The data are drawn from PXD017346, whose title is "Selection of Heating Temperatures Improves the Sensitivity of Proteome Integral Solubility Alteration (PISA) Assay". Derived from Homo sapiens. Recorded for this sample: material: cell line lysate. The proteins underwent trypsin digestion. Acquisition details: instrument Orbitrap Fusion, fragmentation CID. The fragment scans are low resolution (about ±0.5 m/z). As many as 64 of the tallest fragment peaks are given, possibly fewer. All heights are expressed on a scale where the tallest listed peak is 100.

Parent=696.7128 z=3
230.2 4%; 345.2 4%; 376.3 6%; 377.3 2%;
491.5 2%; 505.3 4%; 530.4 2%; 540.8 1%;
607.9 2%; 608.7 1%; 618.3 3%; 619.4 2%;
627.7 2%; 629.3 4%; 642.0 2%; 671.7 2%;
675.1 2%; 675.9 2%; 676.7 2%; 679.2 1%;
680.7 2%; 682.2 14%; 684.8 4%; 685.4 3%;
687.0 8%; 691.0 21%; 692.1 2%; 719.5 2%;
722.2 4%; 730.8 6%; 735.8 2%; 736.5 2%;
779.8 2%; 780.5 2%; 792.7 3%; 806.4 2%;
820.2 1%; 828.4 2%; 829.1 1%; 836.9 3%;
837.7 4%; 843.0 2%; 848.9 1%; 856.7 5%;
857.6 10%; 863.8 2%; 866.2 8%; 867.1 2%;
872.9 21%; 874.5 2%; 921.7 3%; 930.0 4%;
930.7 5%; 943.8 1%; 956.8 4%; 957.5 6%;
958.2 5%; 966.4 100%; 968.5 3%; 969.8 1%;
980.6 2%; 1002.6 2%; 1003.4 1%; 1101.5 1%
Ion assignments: no ion series assigned
Best candidate: no reliable match